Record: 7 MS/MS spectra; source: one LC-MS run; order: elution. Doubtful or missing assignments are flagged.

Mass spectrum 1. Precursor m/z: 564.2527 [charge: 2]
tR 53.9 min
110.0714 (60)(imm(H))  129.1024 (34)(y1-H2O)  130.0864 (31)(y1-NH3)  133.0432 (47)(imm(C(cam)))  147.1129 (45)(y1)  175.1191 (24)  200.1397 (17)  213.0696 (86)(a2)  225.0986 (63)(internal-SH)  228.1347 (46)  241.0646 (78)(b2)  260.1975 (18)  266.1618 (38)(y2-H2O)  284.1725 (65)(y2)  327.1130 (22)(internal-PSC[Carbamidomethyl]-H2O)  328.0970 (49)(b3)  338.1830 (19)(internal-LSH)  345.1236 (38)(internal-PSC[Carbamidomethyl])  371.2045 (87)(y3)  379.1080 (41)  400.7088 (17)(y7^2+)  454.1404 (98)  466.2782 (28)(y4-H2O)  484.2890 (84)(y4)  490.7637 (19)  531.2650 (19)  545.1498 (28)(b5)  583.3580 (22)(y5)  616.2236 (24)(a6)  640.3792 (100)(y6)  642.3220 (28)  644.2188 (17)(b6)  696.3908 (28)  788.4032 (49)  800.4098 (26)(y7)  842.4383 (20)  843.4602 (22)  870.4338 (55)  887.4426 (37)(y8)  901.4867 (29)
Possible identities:
1) C[Pyro-carbamidomethyl]PSC[Carbamidomethyl]GVLSHK (likely)

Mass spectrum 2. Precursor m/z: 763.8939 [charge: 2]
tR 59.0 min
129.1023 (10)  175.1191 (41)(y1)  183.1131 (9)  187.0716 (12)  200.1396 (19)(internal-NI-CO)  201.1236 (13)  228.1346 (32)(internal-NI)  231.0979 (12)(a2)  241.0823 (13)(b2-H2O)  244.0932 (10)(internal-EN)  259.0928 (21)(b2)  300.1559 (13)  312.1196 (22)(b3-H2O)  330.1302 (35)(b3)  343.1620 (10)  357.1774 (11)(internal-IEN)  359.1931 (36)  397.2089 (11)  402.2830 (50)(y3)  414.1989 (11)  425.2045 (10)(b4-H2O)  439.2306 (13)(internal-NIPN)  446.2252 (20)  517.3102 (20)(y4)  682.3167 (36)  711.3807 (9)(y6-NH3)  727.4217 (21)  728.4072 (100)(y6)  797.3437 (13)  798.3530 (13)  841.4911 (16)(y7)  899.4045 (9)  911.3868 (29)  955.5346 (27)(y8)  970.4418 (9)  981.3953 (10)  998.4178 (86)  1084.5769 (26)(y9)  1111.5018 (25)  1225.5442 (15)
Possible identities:
1) EEAIENIPNN[Deamidated]VKR (toss-up)
2) EEALENIPNN[Deamidated]VKR (toss-up)

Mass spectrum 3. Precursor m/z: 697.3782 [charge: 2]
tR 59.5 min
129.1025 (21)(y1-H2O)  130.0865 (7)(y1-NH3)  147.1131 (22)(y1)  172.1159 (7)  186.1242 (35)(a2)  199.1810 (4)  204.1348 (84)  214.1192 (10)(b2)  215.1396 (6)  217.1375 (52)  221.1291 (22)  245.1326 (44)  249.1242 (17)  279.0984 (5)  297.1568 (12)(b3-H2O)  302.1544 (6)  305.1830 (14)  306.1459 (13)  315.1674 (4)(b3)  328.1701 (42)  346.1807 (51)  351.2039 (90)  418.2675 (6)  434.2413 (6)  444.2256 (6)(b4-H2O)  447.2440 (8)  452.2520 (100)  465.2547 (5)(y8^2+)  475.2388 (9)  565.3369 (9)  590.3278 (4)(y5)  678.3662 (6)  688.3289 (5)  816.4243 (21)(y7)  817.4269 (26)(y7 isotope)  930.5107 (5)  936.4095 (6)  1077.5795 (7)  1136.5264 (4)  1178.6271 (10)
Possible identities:
1) NVTFIPETRGEK as its M+3 isotope (very likely)
Modifications: none; Formula: C61H99N17O20; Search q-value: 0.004; Protein's organism: Fusobacterium nucleatum

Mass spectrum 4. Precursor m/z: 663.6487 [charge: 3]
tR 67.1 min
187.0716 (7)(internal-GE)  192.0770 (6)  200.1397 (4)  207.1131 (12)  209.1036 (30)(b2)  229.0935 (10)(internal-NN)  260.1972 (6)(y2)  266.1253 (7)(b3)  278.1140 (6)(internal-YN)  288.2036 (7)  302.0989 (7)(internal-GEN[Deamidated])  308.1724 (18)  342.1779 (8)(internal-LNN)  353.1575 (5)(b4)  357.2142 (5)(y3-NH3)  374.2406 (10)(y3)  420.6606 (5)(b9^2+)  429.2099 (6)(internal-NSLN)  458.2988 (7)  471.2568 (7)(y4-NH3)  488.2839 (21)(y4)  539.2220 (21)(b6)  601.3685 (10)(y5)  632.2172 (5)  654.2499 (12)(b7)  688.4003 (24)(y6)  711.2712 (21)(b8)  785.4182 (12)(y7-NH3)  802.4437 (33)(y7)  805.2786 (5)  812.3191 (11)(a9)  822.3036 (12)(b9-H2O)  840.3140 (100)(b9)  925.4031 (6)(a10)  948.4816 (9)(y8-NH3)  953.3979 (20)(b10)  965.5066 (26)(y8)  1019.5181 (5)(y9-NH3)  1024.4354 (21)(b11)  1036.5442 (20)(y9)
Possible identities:
1) AHGSGEN[Deamidated]GEIAYNSLNNIK (near certain)
Modifications: deamidation on N7; Formula: C83H129N25O32; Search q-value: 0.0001; Protein's organism: Fusobacterium nucleatum

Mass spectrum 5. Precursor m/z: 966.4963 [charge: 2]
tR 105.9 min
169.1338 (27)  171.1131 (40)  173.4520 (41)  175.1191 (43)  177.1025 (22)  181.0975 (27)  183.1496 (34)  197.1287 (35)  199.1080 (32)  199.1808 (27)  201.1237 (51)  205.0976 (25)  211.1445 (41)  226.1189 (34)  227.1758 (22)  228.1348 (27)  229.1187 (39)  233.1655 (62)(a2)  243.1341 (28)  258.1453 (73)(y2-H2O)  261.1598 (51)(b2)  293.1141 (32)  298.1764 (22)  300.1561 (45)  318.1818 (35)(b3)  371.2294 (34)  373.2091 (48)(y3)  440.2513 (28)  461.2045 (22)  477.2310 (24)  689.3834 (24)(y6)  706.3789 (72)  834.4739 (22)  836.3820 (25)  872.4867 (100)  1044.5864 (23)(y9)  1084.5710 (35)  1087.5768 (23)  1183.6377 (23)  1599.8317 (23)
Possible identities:
1) LFGFEYEIELSTKPEK as its M+2 isotope (likely)

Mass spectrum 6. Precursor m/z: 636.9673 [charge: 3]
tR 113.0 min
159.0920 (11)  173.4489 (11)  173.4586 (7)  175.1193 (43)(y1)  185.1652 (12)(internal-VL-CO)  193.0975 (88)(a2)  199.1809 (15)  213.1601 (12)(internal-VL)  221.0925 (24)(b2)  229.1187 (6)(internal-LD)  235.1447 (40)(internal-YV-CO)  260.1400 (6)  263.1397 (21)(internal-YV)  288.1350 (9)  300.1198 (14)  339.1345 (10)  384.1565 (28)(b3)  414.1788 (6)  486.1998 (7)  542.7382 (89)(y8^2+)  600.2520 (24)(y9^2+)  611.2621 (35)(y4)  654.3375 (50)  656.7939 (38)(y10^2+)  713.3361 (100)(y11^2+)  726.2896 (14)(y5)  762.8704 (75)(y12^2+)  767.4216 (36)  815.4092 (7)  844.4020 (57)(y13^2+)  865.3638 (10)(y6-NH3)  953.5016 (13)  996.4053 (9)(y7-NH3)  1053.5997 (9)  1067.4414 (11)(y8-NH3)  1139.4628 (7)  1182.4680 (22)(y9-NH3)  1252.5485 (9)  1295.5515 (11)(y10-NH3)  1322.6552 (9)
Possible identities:
1) GYYVLLDAMRDC[Carbamidomethyl]FER as its M+1 isotope (near certain)
Modifications: carbamidomethylation on C12; Formula: C84H126N22O25S2; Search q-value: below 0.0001; Protein's organism: Fusobacterium nucleatum

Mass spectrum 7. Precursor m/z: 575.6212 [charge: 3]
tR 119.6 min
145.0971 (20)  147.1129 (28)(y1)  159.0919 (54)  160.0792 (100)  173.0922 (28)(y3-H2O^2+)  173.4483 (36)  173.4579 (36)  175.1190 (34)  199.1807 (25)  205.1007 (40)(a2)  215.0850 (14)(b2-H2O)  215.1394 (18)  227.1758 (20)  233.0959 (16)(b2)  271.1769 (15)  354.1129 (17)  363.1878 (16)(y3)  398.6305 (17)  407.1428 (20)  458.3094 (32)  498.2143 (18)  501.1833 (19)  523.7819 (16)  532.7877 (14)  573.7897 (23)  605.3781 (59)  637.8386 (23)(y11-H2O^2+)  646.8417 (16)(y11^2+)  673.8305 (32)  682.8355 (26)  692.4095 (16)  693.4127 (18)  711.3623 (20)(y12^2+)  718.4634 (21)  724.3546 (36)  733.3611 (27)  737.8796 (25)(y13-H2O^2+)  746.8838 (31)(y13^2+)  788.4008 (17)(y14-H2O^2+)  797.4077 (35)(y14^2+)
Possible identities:
1) MTAELDNPLILLTDK with a calcium ion in place of two protons (+37.947 Da); the site is not settled (toss-up)

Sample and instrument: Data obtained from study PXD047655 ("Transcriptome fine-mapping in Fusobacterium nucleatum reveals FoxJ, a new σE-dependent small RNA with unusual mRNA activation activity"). The sample derives from Fusobacterium nucleatum subsp. nucleatum ATCC 23726. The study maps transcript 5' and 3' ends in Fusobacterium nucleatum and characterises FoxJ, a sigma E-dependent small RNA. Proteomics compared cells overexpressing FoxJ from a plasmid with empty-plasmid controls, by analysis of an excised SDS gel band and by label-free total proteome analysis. Recorded for this sample: strain: ATCC 23726; material: cells; genome: NZ_CP028109.1. The proteins were cleaved with trypsin. Measured on Orbitrap Fusion (HCD).